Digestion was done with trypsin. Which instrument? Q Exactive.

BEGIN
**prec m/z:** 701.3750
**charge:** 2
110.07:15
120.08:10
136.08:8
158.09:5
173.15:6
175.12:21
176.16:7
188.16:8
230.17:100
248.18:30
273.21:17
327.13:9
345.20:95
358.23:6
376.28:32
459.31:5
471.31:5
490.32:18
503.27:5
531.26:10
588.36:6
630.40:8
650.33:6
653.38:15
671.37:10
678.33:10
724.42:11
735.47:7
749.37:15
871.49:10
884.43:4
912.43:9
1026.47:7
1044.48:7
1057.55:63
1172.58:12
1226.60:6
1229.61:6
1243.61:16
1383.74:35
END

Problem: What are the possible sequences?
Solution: [+229.1629]-N[+0.9840]GEFAYNK[+229.1629] (very strong)

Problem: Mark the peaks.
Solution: 230.17 is intact tag; 345.20 is b1; 1057.55 is y7; 376.28 is y1; 490.32 is y2; 653.38 is y3; 749.37 is b5; 724.42 is y4; 871.49 is y5; 120.08 is imm(F); 531.26 is b3; 678.33 is b4; 912.43 is b6; 136.08 is imm(Y); 1026.47 is b7; 650.33 is a4; 503.27 is a3; 884.43 is a6